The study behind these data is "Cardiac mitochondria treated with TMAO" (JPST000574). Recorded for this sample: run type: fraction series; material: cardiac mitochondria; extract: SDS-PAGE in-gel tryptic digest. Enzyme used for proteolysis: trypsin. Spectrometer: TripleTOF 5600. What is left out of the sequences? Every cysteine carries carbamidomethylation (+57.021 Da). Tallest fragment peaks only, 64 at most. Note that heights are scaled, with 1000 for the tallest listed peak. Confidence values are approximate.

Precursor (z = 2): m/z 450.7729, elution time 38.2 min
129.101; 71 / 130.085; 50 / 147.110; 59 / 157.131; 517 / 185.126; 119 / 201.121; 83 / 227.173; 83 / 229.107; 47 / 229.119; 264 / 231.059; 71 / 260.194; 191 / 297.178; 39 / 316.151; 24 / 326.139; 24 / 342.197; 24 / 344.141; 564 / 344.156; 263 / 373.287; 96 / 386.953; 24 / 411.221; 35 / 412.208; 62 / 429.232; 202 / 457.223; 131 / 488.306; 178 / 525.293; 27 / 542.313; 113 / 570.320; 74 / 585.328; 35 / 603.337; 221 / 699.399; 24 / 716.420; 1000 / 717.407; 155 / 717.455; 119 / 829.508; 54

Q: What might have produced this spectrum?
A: AILDDLLK
Probability correct: 0.99

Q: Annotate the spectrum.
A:
* 129.10 = y1-H2O
* 130.09 = y1-NH3
* 147.11 = y1
* 157.13 = a2
* 185.13 = b2
* 227.17 = internal IL
* 229.12 = internal LD
* 231.06 = internal DD
* 260.19 = y2
* 373.29 = y3
* 488.31 = y4
* 585.33 = y5-H2O
* 603.34 = y5
* 699.40 = y6-NH3
* 716.42 = y6
* 829.51 = y7

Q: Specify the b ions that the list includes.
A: b2.

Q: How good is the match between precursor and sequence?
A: A theoretical m/z of 450.7737 puts the error at -1.7 ppm.

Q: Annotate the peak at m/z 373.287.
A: m/z 373.287 = y3; the last 3 residues (LLK), charge 1+.